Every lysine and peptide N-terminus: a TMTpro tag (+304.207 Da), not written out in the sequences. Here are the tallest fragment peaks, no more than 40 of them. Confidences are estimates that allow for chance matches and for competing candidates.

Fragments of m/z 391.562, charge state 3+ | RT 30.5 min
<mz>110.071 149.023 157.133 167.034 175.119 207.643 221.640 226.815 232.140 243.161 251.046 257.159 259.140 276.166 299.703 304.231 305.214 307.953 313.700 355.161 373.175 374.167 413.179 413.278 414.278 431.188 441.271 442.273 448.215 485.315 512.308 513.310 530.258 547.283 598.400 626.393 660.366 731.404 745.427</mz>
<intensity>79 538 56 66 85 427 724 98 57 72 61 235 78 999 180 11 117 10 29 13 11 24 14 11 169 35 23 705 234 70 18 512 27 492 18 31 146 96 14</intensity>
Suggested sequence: HAIVGDTR [99%]
Modified residues: only the fixed ones | Molecular formula: C44[13C]7H86N14[15N]2O15 | Intensity explained: 74% | Cleavages seen: 6 of 7 | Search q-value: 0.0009 | Source protein: Pseudouridine synthase Rlu family protein (Bd1323, Q6MND5) | Residues: 170-177 | Protein's organism: Bdellovibrio bacteriovorus | Neutral mass: 1171.664 Da
Peak assignments: 110.071 imm H, 175.119 y(1), 221.640 b(1)++, 257.159 b(2)++, 259.140 y(2)-NH3, 276.166 y(2), 305.214 whole tag, 313.700 b(3)++, 374.167 y(3)-NH3, 414.278 a(1), 431.188 y(4)-NH3, 442.273 b(1), 448.215 y(4), 485.315 a(2), 513.310 b(2), 530.258 y(5)-NH3, 547.283 y(5), 598.400 a(3), 626.393 b(3), 660.366 y(6), 731.404 y(7)

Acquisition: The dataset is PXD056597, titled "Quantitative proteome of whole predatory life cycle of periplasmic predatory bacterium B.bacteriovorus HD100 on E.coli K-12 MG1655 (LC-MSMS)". Species: Bdellovibrio bacteriovorus HD100. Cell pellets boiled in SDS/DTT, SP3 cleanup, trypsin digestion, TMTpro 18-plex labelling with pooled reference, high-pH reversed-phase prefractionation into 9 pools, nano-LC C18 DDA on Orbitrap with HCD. Sample details: strain: HD100 and K-12 MG1655; material: cell pellet; genotype: wild type; medium: Ca/HEPES buffer. Proteins were subjected to digestion with trypsin. MS/MS acquired on Orbitrap Fusion Lumos.